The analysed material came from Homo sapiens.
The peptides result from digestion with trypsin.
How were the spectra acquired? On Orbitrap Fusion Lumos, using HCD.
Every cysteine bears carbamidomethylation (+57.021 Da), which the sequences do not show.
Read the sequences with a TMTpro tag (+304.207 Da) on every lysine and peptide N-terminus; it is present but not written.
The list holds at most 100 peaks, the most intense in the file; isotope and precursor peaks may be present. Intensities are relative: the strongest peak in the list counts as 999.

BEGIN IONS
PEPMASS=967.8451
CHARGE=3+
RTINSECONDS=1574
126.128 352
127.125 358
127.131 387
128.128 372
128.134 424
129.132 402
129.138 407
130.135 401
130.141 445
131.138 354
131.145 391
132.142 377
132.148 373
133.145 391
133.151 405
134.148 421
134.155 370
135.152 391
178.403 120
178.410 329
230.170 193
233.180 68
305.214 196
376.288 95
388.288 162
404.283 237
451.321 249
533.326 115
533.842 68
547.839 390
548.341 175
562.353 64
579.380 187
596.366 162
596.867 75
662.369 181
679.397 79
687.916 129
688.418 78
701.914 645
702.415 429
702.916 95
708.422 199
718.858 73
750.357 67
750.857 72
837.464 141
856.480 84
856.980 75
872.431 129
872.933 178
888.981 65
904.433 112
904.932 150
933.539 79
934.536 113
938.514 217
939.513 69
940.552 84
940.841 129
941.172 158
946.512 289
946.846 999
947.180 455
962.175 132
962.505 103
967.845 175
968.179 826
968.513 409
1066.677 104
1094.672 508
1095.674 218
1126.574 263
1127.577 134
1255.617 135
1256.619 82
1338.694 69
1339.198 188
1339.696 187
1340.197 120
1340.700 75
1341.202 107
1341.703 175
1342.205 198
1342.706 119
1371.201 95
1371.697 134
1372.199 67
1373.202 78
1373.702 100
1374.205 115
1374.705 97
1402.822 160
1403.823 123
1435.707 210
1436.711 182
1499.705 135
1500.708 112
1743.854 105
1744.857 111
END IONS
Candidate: VEEKPPNPM(ox)EGMTEEQK
Confidence: 0.99
Competing matches: none in contention
Modifications: oxidation on M9 | Monoisotopic mass: 2900.5081 Da | Error: +1.8 ppm | Share of listed intensity explained: 69% | Backbone bonds with an ion: 13 of 16 | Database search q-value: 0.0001 | Protein's organism: Homo sapiens | Measured neutral mass: 2900.513 Da | Residues whose order the peaks leave open: P6-N7, P8-M9, G11-M12
Marked peaks: b7++ 701.914; b4 1094.672; tag reporter 130.141; b7++ M+1 702.415; tag reporter 128.134; tag reporter 134.148; tag reporter 129.138; tag reporter 133.151; tag reporter 129.132; tag reporter 130.135; tag reporter 131.145; tag reporter 133.145; tag reporter 135.152; b4++ 547.839; tag reporter 127.131; tag reporter 132.142; tag reporter 132.148; tag reporter 128.128; tag reporter 134.155; tag reporter 127.125; tag reporter 131.138; tag reporter 126.128; p-CH4SO+++ 946.512; y7 1126.574; y1 451.321; b1 404.283; b4 M+1 1095.674; y5 938.514; y10-CH4SO 1435.707; y3 708.422; intact tag 305.214; y2 579.380; y10-CH4SO M+1 1436.711; b3 662.369; y13-CH4SO++ M+1 872.933; b4++ M+1 548.341; p+++ 967.845; b5++ 596.366; b7 1402.822; y13++ M+1 904.932; y4 837.464; y8 1255.617; y10 1499.705; y7 M+1 1127.577; p-NH3+++ 962.175; y13-CH4SO++ 872.431; b7 M+1 1403.823; b2 533.326; y10 M+1 1500.708; y13++ 904.433; y13-CH4SO M+1 1744.857; y13-CH4SO 1743.854; a4 1066.677; p-NH3+++ M+1 962.505; b7++ M+2 702.916; a1 376.288; y8 M+1 1256.619; b5++ M+1 596.867; y10++ M+1 750.857; y5 M+1 939.513; y10++ 750.357; y2-NH3 562.353